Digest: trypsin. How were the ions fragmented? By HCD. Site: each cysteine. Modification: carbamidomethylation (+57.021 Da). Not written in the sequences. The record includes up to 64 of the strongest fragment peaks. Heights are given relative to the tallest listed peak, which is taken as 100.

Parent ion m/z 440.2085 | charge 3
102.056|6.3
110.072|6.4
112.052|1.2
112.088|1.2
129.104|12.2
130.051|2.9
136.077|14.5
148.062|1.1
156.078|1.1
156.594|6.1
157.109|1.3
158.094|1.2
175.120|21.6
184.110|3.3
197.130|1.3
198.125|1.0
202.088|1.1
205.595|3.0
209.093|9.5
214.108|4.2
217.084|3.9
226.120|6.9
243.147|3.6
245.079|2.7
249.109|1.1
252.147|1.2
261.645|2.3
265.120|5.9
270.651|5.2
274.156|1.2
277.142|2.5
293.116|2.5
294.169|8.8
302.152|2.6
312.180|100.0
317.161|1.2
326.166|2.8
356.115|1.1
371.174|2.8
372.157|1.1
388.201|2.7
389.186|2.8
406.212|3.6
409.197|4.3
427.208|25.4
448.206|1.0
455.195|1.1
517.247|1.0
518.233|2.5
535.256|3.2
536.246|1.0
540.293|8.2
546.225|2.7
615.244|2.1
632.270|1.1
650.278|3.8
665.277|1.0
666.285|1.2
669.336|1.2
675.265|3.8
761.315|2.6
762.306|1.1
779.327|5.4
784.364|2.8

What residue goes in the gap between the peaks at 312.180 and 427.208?
The residue matching the gap of 115.028 is asparagine (N) with deamidation, residue mass 115.027.

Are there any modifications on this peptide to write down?
Affirmative: deamidation on N8.

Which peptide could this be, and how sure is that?
1. NKYEDEIN(deam)HR [98%]

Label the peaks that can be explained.
102.056,E immonium
110.072,H immonium
112.088,R-17 immonium
136.077,Y immonium
156.594,y2(2+)
157.109,y1-18
158.094,y1-17
175.120,y1
205.595,y3-17(2+)
214.108,y3(2+)
217.084,int ED-28
226.120,b2-17
243.147,b2
245.079,int ED
265.120,int YE-28
270.651,y4(2+)
293.116,int YE
294.169,y2-18
312.180,y2
326.166,y5-18(2+)
388.201,b3-18
389.186,b3-17
406.212,b3
409.197,y3-18
427.208,y3
448.206,y7-18(2+)
517.247,b4-18
518.233,b4-17
535.256,b4
540.293,y4
632.270,b5-18
650.278,b5
669.336,y5
761.315,b6-18
762.306,b6-17
779.327,b6
784.364,y6

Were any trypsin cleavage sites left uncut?
Yes: after K2 (1 in all).

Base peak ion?
m/z 312.180, ion y2, the last 2 residues (HR), charge 1+.